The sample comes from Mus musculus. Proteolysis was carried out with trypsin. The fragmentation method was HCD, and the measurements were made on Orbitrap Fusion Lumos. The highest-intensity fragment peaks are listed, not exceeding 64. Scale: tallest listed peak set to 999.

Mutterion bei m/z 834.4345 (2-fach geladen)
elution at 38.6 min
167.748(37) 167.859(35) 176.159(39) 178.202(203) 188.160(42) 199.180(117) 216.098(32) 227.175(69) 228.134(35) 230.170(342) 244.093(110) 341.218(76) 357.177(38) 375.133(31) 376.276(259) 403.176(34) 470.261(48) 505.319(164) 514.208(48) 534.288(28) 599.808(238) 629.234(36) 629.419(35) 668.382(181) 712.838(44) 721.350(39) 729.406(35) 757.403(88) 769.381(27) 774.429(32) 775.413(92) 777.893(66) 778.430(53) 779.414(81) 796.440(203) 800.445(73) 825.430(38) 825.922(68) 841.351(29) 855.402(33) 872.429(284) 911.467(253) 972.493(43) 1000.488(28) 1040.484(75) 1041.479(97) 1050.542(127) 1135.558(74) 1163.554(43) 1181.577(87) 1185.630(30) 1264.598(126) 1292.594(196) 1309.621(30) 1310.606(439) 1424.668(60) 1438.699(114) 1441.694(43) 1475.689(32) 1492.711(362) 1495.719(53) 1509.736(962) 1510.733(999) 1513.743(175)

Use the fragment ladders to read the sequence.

The precursor at m/z 834.4345 with charge 2+ has a neutral mass of 1666.854 Da.

y ladder, read from the C-terminal end, beginning with water plus a proton (19.018):
y1 376.276: +357.258 = K(+229.16)
y2 505.319: +129.043 = E
y3 668.382: +163.063 = Y
y4 796.440: +128.058 = Q
y5 911.467: +115.027 = D
y? 1441.694: +530.227 = a stretch that the mass alone does not identify
Gap from the last y ion to MH+: 226.17 = possibly L/I + L/I

For the b series, read from the N-terminus and start from a proton (1.007):
b2 227.175: +226.168 = possibly L/I + L/I
b3 341.218: +114.043 = N
b4 470.261: +129.043 = E
b6 757.403: +287.142 = a mass that would fit M + R, or T + W
b7 872.429: +115.026 = D
b8 1000.488: +128.059 = Q
b9 1163.554: +163.066 = Y
b10 1292.594: +129.040 = E
End of the b ladder to MH+ - H2O: 357.26 = K(+229.16)

Putting the steps together: [gap 226.168]NE[gap 287.142]DQYEK[TMT6plex]. This is not a full sequence.

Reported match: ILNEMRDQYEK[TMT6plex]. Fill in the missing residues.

- IL: calculated 226.168, observed 226.168
- MR: calculated 287.142, observed 287.142
Total: 1666.855 Da calculated, 1666.854 Da from the precursor.

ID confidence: very high, 99%
Explained peaks:
- 199.180: a2
- 216.098: internal-NE-CO
- 227.175: b2
- 228.134: internal-LN
- 230.170: cleaved tag
- 244.093: internal-NE
- 341.218: b3
- 357.177: internal-LNE
- 375.133: internal-NEM
- 376.276: y1
- 403.176: internal-MRD
- 470.261: b4
- 505.319: y2
- 534.288: y6++
- 599.808: y7++
- 668.382: y3
- 712.838: y9-NH3++
- 721.350: y9++
- 729.406: a6
- 757.403: b6
- 769.381: y10-NH3++
- 777.893: y10++
- 778.430: y4-H2O
- 779.414: y4-NH3
- 796.440: y4
- 825.430: precursor-H2O++
- 825.922: precursor-NH3++
- 855.402: b7-NH3
- 872.429: b7
- 911.467: y5
- 972.493: a8
- 1000.488: b8
- 1050.542: y6-NH3
- 1135.558: a9
- 1163.554: b9
- 1181.577: y7-NH3
- 1264.598: a10
- 1292.594: b10
- 1424.668: y9-NH3
- 1441.694: y9